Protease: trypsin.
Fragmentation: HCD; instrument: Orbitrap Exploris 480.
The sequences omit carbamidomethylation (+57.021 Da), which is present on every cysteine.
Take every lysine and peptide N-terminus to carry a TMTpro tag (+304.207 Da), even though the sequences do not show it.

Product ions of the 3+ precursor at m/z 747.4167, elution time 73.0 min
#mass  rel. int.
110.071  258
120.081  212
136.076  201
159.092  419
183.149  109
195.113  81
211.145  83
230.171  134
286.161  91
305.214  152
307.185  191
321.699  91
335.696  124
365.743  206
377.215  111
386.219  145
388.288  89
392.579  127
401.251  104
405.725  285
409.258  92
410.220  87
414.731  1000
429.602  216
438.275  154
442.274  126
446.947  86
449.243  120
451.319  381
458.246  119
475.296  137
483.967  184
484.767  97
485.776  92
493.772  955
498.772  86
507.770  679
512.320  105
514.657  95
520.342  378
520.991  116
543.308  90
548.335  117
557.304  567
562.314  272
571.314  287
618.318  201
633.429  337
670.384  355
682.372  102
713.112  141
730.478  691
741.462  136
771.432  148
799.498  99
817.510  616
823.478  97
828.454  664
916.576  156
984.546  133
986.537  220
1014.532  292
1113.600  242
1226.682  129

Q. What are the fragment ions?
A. 451.319 is y1+; 618.318 is y2+; 458.246 is y5++; 442.274 is b1+; 571.314 is b2+; 286.161 is b2++; 670.384 is b3+; 335.696 is b3++; 771.432 is b4+; 386.219 is b4++; 828.454 is b5+; 414.731 is b5++; 1014.532 is b6+; 507.770 is b6++; 1113.600 is b7+; 557.304 is b7++; 1226.682 is b8+; 520.342 is y2-H3PO4+; 633.429 is y3-H3PO4+; 730.478 is y4-H3PO4+; 365.743 is y4-H3PO4++; 817.510 is y5-H3PO4+; 409.258 is y5-H3PO4++; 449.243 is y5-H2O++; 916.576 is y6-H3PO4+; 377.215 is b4-H2O++; 405.725 is b5-H2O++; 986.537 is a6+; 183.149 is internal PL-CO; 211.145 is internal PL; 110.071 is H immonium; 159.092 is W immonium; 305.214 is intact tag

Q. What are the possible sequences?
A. HEVTGWVLVSPLS(ph)K (99%)

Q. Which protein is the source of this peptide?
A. Insulin-like growth factor-binding protein 7 (IGFBP7, Q16270), residues 227 to 240.

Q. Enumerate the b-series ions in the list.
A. b1, b2, b3, b4, b5, b6, b7 and b8.